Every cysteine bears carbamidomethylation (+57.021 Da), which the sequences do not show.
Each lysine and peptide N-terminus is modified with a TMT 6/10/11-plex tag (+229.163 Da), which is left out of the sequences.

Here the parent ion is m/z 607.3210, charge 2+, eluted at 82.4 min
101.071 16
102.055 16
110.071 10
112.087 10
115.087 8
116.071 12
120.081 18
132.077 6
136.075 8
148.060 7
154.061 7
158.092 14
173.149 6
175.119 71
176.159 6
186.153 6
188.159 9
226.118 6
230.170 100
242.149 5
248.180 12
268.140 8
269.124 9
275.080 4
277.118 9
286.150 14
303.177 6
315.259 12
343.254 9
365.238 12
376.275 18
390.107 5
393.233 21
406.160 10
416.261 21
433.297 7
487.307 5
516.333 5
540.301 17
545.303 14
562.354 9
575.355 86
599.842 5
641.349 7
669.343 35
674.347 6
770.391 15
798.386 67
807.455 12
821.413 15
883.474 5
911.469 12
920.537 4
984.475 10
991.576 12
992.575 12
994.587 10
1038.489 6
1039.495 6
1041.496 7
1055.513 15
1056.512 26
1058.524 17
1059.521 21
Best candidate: YFEEIQR
Estimated confidence: 0.99
Chemical formula: C53[13C]4H85N12[15N]O16 | Intensity explained: 54% | Backbone bonds with an ion: 6 of 6 | Organism: Mus musculus | Residues whose order the peaks leave open: none
Assigned peaks: 230.170 is cleaved tag; 175.119 is y1; 798.386 is b4; 669.343 is b3; 393.233 is b1; 416.261 is y3; 120.081 is imm(F); 540.301 is b2; 102.055 is imm(E); 101.071 is imm(Q); 770.391 is a4; 821.413 is y6; 286.150 is y2-NH3; 545.303 is y4; 158.092 is y1-NH3; 911.469 is b5; 365.238 is a1; 406.160 is int FEE; 112.087 is imm(R-NH3); 136.075 is imm(Y); 641.349 is a3; 674.347 is y5; 303.177 is y2; 883.474 is a5

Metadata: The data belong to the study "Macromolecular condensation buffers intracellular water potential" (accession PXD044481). Species sampled: Mus musculus. Sample details: material: primary lung fibroblasts; tmt channels: control, hypoosmotic, hyperosmotic, low temperature, high temperature (duplicates) mixed in one run. The digestion used trypsin. These are HCD spectra acquired on Q Exactive.